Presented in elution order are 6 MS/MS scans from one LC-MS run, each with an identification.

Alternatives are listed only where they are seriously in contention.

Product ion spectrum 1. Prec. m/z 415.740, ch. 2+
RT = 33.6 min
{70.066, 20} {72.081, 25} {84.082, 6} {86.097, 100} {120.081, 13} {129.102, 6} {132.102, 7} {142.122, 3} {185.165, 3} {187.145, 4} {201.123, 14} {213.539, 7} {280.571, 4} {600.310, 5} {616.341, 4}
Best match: LTGRGDVL
How sure: 0.90
Modifications: none
Theoretical neutral mass: 829.4658 Da
Matched intensity: 65%
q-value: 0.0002
Residues whose order the peaks leave open: L1-T2, G3-D6
Peak labels: 72.081 imm. V | 86.097 imm. L/I | 132.102 y1 | 187.145 a2 | 600.310 b6 | 616.341 y6

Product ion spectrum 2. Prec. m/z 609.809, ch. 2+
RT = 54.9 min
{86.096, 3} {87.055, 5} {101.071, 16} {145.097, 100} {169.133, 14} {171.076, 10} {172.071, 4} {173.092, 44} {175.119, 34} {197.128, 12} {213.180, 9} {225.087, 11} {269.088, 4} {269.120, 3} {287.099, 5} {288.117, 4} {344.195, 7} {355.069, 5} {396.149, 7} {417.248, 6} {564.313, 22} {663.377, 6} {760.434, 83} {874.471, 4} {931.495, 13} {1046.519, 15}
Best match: TADGNPVFLER
How sure: 0.99
Modifications: none
Theoretical neutral mass: 1217.6041 Da
Matched intensity: 85%
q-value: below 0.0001
Residues whose order the peaks leave open: T1-A2, L9-E10
Peak labels: 86.096 imm. L/I | 87.055 imm. N | 145.097 a2 | 169.133 int. PV-CO | 172.071 int. GN | 173.092 b2 | 175.119 y1 | 197.128 int. PV | 287.099 int. DGN | 288.117 b3 | 344.195 int. PVF | 417.248 y3 | 564.313 y4 | 663.377 y5 | 760.434 y6 | 874.471 y7 | 931.495 y8 | 1046.519 y9

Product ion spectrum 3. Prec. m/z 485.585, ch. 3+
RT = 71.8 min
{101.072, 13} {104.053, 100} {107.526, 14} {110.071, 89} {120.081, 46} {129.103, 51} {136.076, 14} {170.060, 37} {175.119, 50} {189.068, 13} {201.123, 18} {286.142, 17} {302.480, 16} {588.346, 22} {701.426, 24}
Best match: MGDIAEHIAQLTR
How sure: 0.90
Modifications: none
Theoretical neutral mass: 1453.7347 Da
Matched intensity: 63%
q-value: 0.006
Residues whose order the peaks leave open: M1-G2, D3-H7, A9-T12
Peak labels: 101.072 imm. Q | 104.053 imm. M | 110.071 imm. H | 175.119 y1 | 189.068 b2 | 286.142 int. GDI | 588.346 y5 | 701.426 y6

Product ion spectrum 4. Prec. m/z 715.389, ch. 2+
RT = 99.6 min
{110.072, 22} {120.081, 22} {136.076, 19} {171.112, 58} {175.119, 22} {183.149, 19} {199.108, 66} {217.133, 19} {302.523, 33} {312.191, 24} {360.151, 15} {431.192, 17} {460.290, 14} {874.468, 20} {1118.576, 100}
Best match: TPIPFDALDVVSR
How sure: 0.90
Modifications: none
Theoretical neutral mass: 1428.7613 Da
Matched intensity: 73%
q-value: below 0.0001
Residues whose order the peaks leave open: T1-P2, P4-F5, D6-D9, V10-S12
Peak labels: 120.081 imm. F | 171.112 a2 | 175.119 y1 | 199.108 b2 | 312.191 b3 | 431.192 int. PFDA | 460.290 y4 | 874.468 y8 | 1118.576 y10

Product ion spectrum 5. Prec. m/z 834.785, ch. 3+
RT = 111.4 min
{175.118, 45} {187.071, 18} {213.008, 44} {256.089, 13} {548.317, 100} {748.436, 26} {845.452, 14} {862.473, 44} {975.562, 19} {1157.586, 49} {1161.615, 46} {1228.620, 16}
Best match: GTDIVRVPFGDALGELNTVPLYR
How sure: 0.90
Modifications: none
Theoretical neutral mass: 2501.3278 Da
Matched intensity: 90%
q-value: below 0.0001
Residues whose order the peaks leave open: G1-D11, G14-E15, T18-V19, P20-Y22
Peak labels: 175.118 y1 | 187.071 int. DA | 256.089 b3-H2O | 548.317 y4 | 748.436 y6 | 845.452 y7-NH3 | 862.473 y7 | 975.562 y8 | 1157.586 b11 | 1161.615 y10 | 1228.620 b12

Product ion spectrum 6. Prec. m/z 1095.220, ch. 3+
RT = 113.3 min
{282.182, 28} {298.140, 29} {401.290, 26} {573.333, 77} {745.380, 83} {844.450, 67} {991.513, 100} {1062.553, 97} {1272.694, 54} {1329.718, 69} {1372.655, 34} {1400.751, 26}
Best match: FSGGTTGLC[Carbamidomethyl]IGHIAPEAVDAGPIAFVGDGDLIR
How sure: 0.90
Modifications: carbamidomethylation on C9
Theoretical neutral mass: 3282.6343 Da
Matched intensity: 100%
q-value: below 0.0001
Residues whose order the peaks leave open: F1-A14, P15-D19, P22-I23, G27-D28, G29-D30, L31-R33
Peak labels: 282.182 int. IAP | 298.140 int. APE | 401.290 y3 | 573.333 y5 | 745.380 y7 | 844.450 y8 | 991.513 y9 | 1062.553 y10 | 1272.694 y12 | 1329.718 y13 | 1372.655 b14 | 1400.751 y14

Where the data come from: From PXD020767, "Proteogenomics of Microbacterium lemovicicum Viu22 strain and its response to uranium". Sample: Microbacterium sp. LEw-1055. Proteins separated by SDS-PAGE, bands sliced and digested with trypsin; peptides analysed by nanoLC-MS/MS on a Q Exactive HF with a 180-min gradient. Recorded for this sample: strain: Viu22. The protease used was trypsin. Acquisition instrument: Q Exactive HF.